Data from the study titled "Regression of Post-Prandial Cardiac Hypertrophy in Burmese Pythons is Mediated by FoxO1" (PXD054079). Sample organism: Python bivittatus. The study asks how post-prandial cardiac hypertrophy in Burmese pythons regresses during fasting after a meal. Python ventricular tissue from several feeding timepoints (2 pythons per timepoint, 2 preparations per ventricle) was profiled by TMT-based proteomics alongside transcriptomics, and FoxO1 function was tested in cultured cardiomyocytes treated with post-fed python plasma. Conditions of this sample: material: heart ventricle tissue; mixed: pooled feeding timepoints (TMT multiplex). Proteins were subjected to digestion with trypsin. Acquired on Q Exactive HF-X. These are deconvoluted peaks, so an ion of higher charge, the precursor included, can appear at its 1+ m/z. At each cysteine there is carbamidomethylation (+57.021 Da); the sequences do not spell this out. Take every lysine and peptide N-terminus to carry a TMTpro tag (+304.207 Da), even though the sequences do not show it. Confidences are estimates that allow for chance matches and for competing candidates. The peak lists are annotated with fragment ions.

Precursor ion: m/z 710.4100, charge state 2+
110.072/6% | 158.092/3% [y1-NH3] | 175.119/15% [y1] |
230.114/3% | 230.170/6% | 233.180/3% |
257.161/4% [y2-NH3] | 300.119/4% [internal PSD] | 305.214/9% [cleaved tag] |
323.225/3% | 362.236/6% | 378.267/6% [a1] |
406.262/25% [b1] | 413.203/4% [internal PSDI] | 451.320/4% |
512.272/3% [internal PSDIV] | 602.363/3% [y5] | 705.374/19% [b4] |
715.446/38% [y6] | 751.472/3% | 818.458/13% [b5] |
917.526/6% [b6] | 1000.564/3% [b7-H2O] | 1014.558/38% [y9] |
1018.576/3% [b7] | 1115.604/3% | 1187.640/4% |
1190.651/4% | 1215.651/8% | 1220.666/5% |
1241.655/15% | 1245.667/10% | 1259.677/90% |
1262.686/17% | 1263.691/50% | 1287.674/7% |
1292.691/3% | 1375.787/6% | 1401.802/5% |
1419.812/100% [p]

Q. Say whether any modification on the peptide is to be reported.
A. No modifications to list.

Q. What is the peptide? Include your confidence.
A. TPSDIVTQVR - almost certain

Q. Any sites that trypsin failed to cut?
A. It has none.

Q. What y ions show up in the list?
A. y1, y5, y6 and y9.